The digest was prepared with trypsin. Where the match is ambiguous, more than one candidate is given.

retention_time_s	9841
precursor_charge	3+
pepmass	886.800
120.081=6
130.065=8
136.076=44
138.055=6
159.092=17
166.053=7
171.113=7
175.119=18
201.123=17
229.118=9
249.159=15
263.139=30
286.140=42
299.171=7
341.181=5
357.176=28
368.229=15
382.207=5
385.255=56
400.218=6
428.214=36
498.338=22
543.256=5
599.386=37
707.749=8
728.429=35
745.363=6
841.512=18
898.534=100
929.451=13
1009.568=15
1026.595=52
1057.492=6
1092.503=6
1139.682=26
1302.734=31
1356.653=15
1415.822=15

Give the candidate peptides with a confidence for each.
DLGAAPSPFNSWLYIQGLETLPLR (0.99)

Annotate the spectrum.
immonium F (120.08); immonium Y (136.08); immonium W (159.09); LG internal (171.11); y1 (175.12); a2 (201.12); b2 (229.12); b3 (286.14); IQG internal (299.17); b4 (357.18); y3-NH3 (368.23); y3 (385.26); a5 (400.22); b5 (428.21); y4 (498.34); PSPFN internal (543.26); y5 (599.39); y6 (728.43); PFNSWL internal (745.36); y7 (841.51); y8 (898.53); y9-NH3 (1009.57); y9 (1026.60); b11 (1057.49); y10 (1139.68); y11 (1302.73); b13 (1356.65); y12 (1415.82)

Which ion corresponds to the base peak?
The peak at m/z 898.534 belongs to y8, i.e. the last 8 residues (GLETLPLR), charge 1+.

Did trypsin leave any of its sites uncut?
No missed cleavages.

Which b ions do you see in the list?
b2, b3, b4, b5, b11 and b13.

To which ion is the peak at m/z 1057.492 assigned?
The ion observed at m/z 1057.492 is b11. It represents the first 11 residues (DLGAAPSPFNS), charge 1+.